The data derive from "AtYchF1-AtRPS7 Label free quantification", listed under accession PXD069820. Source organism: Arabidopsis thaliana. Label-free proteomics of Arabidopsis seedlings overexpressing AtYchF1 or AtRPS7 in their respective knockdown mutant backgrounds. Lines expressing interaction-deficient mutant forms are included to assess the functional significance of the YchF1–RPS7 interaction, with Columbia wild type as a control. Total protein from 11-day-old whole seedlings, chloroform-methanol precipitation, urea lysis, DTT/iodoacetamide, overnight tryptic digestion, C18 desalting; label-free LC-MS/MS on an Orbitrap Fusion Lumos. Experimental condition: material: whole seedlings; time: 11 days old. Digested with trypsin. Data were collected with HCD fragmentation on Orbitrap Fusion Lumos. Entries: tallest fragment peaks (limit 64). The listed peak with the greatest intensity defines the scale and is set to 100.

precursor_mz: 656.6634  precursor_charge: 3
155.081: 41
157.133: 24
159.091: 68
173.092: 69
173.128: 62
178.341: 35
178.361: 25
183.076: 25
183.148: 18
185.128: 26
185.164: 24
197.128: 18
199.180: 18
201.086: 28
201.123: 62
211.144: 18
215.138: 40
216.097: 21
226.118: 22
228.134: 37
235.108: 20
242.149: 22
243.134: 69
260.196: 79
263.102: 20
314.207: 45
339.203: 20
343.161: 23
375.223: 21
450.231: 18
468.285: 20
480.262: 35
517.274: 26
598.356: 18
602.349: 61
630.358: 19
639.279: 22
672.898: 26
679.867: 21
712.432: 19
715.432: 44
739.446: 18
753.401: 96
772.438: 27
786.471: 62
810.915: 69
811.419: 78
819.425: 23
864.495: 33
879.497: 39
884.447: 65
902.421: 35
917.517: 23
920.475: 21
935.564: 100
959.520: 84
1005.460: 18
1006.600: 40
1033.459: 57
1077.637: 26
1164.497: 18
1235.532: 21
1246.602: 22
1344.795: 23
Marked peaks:
y2+ +LK	260.196
y3+ +D	375.223
y5+ +NL	602.349
y6+ +I	715.432
y7+ +A	786.471
y8+ +M	917.517
y12++	679.867
y13++ +F	753.401
y14++ +D	810.915
y15++ +F	884.447
b2+ +EA	201.086
b2-H2O+	183.076
b8-H2O+	902.421
b9-H2O+	1033.459
b10-H2O+	1164.497
b11-H2O+	1235.532
a2+	173.092
NLD internal	343.161
y14++ M+1	811.419
Peptide candidates:
1. EAFDFRPGMMAINLDLK (confidence 99%)
Mods: none; Calculated mass: 1966.9645 Da; Mass error: +2.0 ppm; Bond coverage: 10 of 16; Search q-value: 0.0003; Organism: Arabidopsis thaliana
Another precursor seems to contribute: SLLALQGPLAAPVLQHLTK/3 at m/z 657.40, with b2+ 201.123, b3+ 314.207, y6+ 739.446, y8+ 935.564, y9+ 1006.600, y10+ 1077.637, y13+ 1344.795